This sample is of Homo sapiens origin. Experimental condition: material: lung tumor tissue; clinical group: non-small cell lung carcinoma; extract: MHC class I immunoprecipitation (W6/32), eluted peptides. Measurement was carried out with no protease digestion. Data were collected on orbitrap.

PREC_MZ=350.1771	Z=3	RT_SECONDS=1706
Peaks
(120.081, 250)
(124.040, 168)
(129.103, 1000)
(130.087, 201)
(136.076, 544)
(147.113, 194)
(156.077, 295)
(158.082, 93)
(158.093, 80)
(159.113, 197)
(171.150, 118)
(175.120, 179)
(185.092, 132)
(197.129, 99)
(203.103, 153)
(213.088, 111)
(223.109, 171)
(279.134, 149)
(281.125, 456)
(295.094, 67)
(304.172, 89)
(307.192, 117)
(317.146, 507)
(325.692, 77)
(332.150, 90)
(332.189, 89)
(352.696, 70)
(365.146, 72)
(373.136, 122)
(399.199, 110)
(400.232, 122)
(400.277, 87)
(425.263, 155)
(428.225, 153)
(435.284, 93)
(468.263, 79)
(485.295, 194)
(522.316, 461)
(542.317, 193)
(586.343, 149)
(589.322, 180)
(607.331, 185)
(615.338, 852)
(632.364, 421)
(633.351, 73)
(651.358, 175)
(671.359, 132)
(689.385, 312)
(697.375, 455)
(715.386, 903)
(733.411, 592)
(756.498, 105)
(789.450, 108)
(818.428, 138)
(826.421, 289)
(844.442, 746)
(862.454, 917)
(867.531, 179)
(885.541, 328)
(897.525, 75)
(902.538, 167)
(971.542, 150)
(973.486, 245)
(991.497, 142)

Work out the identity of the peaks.
imm F (120.081), y2 (223.109), y5-NH3 (615.338), y5 (632.364), y6 (733.411), b7 (826.421), y7-H2O (844.442), y7 (862.454), y8-H2O (973.486), y8 (991.497)

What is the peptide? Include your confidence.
{"GEETPRRGF": 0.98}

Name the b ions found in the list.
b7.

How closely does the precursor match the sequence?
Referenced to the computed m/z of 350.1772, the error is -0.3 ppm.

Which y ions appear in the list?
y2, y5, y6, y7 and y8.